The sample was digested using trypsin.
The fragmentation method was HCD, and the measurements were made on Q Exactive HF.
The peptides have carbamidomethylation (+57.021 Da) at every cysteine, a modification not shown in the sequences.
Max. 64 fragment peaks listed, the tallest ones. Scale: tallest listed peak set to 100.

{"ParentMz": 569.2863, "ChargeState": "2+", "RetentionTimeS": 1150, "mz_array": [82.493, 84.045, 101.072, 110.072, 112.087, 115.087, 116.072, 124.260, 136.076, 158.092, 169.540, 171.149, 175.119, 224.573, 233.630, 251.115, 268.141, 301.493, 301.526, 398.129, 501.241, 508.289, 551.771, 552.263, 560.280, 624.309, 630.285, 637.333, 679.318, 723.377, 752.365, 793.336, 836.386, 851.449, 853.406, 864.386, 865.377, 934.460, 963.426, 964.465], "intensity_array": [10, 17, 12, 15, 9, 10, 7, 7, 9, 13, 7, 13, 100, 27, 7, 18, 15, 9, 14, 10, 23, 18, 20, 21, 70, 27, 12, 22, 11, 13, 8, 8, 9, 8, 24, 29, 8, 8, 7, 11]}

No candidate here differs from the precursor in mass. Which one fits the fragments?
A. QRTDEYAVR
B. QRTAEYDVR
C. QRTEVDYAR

A, namely QRTDEYAVR. b and y ions matched in the spectrum: 8 for A, 4 for B and 3 for C.

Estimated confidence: very strong, 99%
Fragment assignments:
ion	m/z
immonium E-H2O	84.05
a1	101.07
immonium R-NH3	112.09
immonium Y	136.08
y1-NH3	158.09
y1	175.12
b2-NH3	268.14
b4	501.24
y4	508.29
precursor-H2O 2+	560.28
b5	630.29
y5	637.33
y6	752.37
y7-NH3	836.39
y7	853.41
b7	864.39